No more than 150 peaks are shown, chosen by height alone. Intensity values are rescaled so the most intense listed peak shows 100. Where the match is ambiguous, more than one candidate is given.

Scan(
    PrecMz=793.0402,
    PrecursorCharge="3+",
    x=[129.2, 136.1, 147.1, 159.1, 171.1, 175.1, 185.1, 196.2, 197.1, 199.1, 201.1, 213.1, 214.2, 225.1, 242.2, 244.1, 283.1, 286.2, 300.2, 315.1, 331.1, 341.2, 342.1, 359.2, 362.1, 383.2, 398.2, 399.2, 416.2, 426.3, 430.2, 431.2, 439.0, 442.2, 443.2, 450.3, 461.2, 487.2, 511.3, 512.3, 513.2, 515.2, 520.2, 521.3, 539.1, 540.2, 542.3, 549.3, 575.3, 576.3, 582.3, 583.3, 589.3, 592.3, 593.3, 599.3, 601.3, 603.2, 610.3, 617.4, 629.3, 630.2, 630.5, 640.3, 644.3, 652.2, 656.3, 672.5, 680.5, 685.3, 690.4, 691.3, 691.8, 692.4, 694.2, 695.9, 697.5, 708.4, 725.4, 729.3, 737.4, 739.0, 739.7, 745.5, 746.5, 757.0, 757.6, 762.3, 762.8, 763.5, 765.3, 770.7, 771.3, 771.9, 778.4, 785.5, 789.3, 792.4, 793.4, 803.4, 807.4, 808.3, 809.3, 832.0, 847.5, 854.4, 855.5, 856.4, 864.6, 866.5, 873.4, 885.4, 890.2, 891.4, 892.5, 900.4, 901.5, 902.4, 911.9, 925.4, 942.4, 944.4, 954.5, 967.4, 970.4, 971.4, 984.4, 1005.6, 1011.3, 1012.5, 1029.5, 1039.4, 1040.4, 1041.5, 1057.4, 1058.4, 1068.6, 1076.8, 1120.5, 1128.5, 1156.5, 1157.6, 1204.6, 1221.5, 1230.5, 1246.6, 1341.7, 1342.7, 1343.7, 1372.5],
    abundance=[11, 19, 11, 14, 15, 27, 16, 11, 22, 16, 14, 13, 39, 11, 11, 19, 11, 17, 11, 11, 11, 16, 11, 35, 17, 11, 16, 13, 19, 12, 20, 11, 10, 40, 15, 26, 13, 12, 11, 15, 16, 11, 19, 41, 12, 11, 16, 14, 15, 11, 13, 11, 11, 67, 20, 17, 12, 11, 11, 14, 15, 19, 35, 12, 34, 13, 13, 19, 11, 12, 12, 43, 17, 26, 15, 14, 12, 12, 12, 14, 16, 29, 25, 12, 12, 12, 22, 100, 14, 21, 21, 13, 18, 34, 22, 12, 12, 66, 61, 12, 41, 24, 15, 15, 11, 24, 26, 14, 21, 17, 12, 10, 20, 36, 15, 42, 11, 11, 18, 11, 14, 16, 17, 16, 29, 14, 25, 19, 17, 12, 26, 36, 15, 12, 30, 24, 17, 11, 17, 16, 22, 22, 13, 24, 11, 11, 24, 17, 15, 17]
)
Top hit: DSGRVEYYSVTDNEAVAAFQR
Confidence: 99%
Modifications: none
Chemical formula: C102H153N29O37
Calculated monoisotopic mass: 2376.0982 Da
Precursor error: +0.2 ppm
Cleavages seen: 16 of 20
Source protein: Tryptophan synthase beta chain (trpB, Q118P8)
Species: Trichodesmium erythraeum
Measured neutral mass: 2376.099 Da
Annotation: 762.3 [y7], 592.3 [y5], 691.3 [y6], 807.4 [b7], 521.3 [y4], 891.4 [y8], 1039.4 [b9-H2O], 644.3 [b6], 1057.4 [b9], 970.4 [b8], 175.1 [y1], 450.3 [y3], 1221.5 [y11], 1058.4 [b9 iso1], 808.3 [b7 iso1], 1156.5 [b10], 593.3 [y5 iso1], 136.1 [immonium Y], 1005.6 [y9], 416.2 [b4], 1372.5 [b12], 286.2 [y2-NH3], 1120.5 [y10], 398.2 [b4-H2O], 185.1 [b2-H2O], 629.3 [b11++], 575.3 [y5-NH3], 892.5 [y8 iso1], 971.4 [b8 iso1], 789.3 [b7-H2O], 873.4 [y8-H2O], 515.2 [b5]

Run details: Sample: Trichodesmium erythraeum IMS101. Recorded for this sample: strain: IMS101. Protease used: trypsin. Acquisition instrument: Orbitrap Fusion. Fragment m/z values are accurate only to about 0.5.